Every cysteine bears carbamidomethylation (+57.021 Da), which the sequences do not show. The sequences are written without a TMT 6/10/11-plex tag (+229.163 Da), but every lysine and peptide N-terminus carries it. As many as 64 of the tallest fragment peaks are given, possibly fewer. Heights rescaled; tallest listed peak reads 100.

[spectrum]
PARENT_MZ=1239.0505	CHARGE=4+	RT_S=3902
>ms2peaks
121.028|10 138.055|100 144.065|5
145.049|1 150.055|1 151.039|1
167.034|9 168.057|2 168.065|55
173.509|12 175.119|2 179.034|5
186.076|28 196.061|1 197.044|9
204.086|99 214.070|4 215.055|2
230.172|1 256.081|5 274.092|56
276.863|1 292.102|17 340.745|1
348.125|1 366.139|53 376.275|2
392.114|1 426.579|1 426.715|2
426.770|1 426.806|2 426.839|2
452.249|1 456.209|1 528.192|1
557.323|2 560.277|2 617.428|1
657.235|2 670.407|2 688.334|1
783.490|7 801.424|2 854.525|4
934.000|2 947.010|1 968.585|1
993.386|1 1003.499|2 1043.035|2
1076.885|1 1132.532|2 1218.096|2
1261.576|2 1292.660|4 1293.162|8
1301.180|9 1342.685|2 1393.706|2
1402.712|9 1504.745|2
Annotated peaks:
175.119,y1 +R
560.277,y4 +EQQ
688.334,y5 +Q
801.424,y6 +L
1003.499,y8 +AM
1132.532,y9 +E
1261.576,y10 +E
557.323,b3 +AQQ
670.407,b4 +L
783.490,b5 +L
854.525,b6 +A
138.055,ox HexNAc fragment
144.065,ox HexNAc fragment
168.065,ox HexNAc-2H2O
186.076,ox HexNAc-H2O
204.086,ox HexNAc
274.092,ox NeuAc-H2O
292.102,ox NeuAc
366.139,ox HexHexNAc
528.192,ox Hex2HexNAc
657.235,ox HexHexNAcNeuAc
1301.180,Y0^2
1402.712,Y1^2
230.172,intact tag
Suggested sequence: AQQLLANSTALEEAMLQEQQR, glycosylated (about 2352 Da of glycan, composition uncertain) (90%)
Measured neutral mass: 4952.173 Da

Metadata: organism=Homo sapiens. The sample: material: pituitary tumour tissue; clinical group: non-functioning pituitary tumour; extract: TiO2 phosphopeptide enrichment; tmt channels: non-invasive/non-recurrent (126), invasive (127, 129), recurrent (130); fraction: bRPLC fraction 11. Proteolysis was carried out with trypsin. Acquired on LTQ Orbitrap with HCD.